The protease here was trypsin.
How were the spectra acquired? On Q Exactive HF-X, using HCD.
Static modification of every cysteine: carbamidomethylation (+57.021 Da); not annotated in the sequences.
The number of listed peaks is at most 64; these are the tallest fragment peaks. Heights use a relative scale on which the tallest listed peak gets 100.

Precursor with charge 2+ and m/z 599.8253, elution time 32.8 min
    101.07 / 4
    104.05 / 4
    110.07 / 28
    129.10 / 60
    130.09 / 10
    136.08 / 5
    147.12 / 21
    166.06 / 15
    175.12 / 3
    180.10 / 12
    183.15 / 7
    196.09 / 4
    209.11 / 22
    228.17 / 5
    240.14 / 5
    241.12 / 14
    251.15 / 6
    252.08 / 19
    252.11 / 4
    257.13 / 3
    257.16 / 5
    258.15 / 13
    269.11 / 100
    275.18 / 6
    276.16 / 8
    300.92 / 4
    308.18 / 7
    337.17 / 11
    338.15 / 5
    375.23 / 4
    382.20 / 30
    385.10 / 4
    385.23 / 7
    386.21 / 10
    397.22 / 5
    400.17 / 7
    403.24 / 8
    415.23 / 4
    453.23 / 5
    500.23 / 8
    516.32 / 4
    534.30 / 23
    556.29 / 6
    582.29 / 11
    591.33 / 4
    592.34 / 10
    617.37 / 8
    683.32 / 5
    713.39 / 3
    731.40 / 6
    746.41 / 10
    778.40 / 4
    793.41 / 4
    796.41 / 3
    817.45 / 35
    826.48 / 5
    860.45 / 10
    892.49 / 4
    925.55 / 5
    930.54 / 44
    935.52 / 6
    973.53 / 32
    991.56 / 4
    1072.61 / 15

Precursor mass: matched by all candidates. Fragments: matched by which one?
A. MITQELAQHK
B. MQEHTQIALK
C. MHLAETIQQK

Answer: C (MHLAETIQQK).

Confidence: almost certain
Fragment assignments:
269.11,b2
129.10,y1-H2O
930.54,y8
817.45,y7
382.20,b3
110.07,H immonium
534.30,y9++
147.12,y1
241.12,a2
258.15,y2-NH3
130.09,y1-NH3
746.41,y6
386.21,y3-NH3
617.37,y5
403.24,y3
385.23,y3-H2O
251.15,int HL
275.18,y2
683.32,b6
453.23,b4
257.16,y2-H2O
516.32,y4
101.07,Q immonium
415.23,int LAET
778.40,b7-H2O
104.05,M immonium
796.41,b7
257.13,int QQ